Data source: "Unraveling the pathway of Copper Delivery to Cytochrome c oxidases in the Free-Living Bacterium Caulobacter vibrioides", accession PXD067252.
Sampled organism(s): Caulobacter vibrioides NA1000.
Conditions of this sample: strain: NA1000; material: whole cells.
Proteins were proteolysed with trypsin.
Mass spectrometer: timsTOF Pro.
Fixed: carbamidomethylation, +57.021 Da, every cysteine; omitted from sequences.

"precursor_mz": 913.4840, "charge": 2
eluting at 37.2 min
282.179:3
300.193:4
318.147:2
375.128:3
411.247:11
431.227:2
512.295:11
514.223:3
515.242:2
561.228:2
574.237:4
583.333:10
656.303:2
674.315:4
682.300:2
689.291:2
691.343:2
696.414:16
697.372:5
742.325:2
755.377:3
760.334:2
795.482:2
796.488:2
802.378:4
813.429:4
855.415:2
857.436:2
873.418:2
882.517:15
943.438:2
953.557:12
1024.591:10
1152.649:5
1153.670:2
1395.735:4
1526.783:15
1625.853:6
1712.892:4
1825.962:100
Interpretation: ISVMGGEQAASVLATVHR [99%]
Elemental formula: C77H132N24O25S
Theoretical neutral mass: 1824.9516 Da
Bonds covered: 13 of 17
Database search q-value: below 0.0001
Protein match: Methylcrotonyl-CoA carboxylase carboxyl transferase subunit (CCNA_02252, A0A0H3CBL1)
Neutral mass: 1824.953 Da
Stretches of unproven order: G5-E7, V16-R18
Peak identities:
* 282.179 = b3-H2O+
* 300.193 = b3+
* 318.147 = SVM internal
* 411.247 = y3+
* 431.227 = b4+
* 512.295 = y4+
* 583.333 = y5+
* 656.303 = b7-H2O+
* 674.315 = b7+
* 696.414 = y6+
* 755.377 = y15-NH3++
* 795.482 = y7+
* 796.488 = y7+ iso1
* 802.378 = b8+
* 813.429 = y16++
* 855.415 = b9-H2O+
* 873.418 = b9+
* 882.517 = y8+
* 953.557 = y9+
* 1024.591 = y10+
* 1152.649 = y11+
* 1395.735 = y14+
* 1526.783 = y15+
* 1625.853 = y16+
* 1712.892 = y17+
* 1825.962 = precursor+